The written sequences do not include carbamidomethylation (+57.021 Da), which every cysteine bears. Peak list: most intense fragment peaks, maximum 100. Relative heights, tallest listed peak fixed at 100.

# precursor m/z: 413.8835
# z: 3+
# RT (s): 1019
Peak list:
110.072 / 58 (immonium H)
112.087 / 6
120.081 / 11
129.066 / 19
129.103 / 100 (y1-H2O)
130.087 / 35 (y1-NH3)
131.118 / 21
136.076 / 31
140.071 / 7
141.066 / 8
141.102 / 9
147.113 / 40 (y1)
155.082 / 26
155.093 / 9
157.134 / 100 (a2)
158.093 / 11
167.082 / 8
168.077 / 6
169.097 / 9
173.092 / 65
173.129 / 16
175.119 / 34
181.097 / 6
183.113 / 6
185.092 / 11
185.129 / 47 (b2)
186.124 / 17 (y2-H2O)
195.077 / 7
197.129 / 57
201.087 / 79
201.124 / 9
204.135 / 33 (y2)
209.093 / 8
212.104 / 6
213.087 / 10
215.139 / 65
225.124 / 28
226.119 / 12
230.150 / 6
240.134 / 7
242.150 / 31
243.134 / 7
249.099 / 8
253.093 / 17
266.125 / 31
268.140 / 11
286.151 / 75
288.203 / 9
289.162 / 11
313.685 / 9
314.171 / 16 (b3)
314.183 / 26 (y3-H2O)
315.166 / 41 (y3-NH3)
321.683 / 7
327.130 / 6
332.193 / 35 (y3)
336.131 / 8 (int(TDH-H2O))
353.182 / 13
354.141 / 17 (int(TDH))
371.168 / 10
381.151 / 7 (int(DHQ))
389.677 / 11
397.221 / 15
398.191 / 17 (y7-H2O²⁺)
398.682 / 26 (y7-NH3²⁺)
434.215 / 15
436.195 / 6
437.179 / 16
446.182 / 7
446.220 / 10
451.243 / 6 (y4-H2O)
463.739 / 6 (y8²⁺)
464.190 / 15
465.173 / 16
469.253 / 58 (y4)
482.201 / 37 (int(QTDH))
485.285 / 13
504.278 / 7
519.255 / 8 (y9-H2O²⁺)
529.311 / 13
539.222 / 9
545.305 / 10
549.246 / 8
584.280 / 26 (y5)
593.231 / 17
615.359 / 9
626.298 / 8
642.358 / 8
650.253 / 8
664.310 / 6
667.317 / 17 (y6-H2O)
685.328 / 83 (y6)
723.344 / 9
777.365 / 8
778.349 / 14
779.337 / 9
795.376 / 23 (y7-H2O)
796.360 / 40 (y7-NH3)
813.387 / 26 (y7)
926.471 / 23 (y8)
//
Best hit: LAELQTDHQGK
Confidence: 0.99
Next best: nothing close
Molecular formula: C52H86N16O19
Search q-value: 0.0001
Measured neutral mass: 1238.629 Da
Residues whose order the peaks leave open: L1-A2

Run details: Origin (species): Mus musculus. The sample: strain: C57BL/6J; material: isolated lung alveolar type 2 cells; genotype: Sftpc I73T knock-in (I73T/CreERT). The peptides come from proteins digested with trypsin. Precursors were fragmented using HCD; instrument: Q Exactive HF.